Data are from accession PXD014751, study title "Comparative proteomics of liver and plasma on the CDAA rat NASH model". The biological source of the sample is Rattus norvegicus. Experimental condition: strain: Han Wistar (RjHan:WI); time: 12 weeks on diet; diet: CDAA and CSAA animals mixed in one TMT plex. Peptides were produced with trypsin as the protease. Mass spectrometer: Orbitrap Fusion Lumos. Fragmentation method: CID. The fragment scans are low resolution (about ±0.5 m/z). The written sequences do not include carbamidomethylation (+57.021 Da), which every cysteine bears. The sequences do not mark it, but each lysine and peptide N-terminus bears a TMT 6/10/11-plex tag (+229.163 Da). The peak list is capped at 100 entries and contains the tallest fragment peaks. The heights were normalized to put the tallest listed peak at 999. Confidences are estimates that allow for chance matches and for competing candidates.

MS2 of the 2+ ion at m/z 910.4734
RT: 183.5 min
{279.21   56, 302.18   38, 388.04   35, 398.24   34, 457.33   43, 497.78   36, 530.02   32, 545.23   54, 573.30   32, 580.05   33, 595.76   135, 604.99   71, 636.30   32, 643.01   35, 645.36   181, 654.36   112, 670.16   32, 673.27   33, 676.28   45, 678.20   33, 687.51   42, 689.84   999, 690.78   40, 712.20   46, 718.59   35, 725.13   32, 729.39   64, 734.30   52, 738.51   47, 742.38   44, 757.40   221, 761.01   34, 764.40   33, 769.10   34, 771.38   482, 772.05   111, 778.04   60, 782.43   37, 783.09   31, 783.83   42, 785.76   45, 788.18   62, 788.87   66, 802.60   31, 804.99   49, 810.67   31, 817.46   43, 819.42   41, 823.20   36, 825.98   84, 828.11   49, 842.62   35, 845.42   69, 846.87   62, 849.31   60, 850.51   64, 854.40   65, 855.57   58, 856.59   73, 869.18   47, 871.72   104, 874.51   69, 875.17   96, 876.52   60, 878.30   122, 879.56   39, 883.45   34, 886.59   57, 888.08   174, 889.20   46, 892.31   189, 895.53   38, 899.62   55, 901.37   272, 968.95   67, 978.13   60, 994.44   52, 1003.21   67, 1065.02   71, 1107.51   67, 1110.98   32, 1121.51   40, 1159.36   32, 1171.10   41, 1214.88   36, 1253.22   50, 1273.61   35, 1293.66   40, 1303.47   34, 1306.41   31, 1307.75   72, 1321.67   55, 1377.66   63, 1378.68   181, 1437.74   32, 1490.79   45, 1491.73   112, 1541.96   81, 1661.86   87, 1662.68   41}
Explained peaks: 279.21 = y2 +PY | 457.33 = b2 +NL | 742.38 = b5 +DAV | 879.56 = b6 +H | 994.44 = b7 +D | 1107.51 = b8 +I | 1307.75 = b10 +TV | 654.36 = b10++ | 1378.68 = b11 +A | 689.84 = b11++ | 1541.96 = b12 +Y | 771.38 = b12++ | 595.76 = b9-H2O++ | 645.36 = b10-H2O++ | 901.37 = precursor-H2O++
What it could be:
  NLDAVHDITVAYPY	secure, 99%
PTMs: only the fixed ones | Molecular formula: C81[13C]4H127N18[15N]O25 | Calculated mass: 1818.9355 Da | Precursor error: -1.8 ppm | Explained intensity: 37% | Bonds covered: 8 of 13 | Species: Rattus norvegicus